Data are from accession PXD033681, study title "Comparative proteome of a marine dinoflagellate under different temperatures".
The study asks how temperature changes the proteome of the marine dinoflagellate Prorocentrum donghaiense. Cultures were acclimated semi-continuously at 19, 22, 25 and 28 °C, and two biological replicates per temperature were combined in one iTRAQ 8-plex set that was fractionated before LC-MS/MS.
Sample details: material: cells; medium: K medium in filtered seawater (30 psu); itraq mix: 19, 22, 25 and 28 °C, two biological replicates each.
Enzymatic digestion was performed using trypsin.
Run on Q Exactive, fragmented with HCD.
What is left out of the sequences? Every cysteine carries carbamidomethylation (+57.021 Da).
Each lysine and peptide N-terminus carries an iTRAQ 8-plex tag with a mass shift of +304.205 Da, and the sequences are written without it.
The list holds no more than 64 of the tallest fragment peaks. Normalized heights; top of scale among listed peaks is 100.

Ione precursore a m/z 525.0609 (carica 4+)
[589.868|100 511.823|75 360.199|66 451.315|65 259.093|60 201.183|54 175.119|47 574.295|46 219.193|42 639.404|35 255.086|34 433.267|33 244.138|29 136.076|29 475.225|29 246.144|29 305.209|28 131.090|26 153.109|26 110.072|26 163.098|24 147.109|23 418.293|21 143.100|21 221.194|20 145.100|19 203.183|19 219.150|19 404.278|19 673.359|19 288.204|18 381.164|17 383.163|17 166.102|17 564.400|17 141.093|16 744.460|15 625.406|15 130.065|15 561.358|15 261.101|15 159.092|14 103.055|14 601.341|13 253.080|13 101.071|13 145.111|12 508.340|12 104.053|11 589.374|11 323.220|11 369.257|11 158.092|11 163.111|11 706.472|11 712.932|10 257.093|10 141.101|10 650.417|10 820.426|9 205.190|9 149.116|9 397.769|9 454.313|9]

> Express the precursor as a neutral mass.
2096.214 Da = 4 × (m/z − 1.00728).

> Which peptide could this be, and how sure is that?
KGIDVGVFVVDGQR
Conf.: 99%
Lower-ranked matches: none in contention

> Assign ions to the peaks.
immonium Q	101.071
y1-NH3	158.092
y1	175.119
whole tag	305.209
y3	360.199
b1++	369.257
b2++	397.769
b3++	454.313
y4	475.225
b4++	511.823
b5++	561.358
y5	574.295
b6++	589.868
b7++	639.404
y6	673.359
b8++	712.932
y7	820.426

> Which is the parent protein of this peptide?
J domain-containing protein (PCOR1329_LOCUS24610, A0ABN9RZN1, Prorocentrum cordatum), residues 353 to 366.